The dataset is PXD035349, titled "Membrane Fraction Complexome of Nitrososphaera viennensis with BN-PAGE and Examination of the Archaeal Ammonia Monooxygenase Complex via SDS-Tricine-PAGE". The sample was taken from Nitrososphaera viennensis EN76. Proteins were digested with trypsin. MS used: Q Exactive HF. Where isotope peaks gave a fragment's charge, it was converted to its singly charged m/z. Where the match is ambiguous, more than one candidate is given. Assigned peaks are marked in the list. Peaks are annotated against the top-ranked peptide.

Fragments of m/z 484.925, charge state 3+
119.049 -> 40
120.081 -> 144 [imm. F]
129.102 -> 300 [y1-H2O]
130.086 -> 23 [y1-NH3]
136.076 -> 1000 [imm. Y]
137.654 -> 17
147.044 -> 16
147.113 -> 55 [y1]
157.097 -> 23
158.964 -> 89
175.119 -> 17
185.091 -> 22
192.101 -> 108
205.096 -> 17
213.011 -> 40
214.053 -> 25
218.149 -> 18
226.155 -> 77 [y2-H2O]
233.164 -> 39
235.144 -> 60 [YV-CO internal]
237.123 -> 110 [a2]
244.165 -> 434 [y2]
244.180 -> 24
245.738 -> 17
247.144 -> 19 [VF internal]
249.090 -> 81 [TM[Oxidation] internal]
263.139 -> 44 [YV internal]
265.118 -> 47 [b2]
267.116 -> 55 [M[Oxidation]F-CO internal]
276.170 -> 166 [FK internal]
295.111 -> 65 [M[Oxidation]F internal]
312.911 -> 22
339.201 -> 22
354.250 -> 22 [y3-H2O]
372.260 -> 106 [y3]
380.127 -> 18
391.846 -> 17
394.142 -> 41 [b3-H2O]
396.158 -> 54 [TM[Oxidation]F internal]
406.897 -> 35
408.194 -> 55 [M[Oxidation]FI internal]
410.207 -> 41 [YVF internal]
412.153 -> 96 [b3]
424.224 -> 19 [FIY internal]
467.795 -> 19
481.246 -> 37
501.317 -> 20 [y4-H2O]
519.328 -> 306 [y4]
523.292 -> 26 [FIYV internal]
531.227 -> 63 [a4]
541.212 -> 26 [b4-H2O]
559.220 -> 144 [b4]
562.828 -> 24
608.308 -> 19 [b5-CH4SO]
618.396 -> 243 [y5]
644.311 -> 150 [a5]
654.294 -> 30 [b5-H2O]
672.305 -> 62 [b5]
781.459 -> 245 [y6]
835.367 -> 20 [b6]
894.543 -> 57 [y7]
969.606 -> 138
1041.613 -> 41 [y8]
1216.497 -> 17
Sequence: YTM[Oxidation]FIYVFKPK
How sure: 0.99
Formula: C73H105N13O16S; Theoretical neutral mass: 1451.7523 Da; Bonds covered: 9 of 10; Organism: Nitrososphaera viennensis; Neutral mass: 1451.753 Da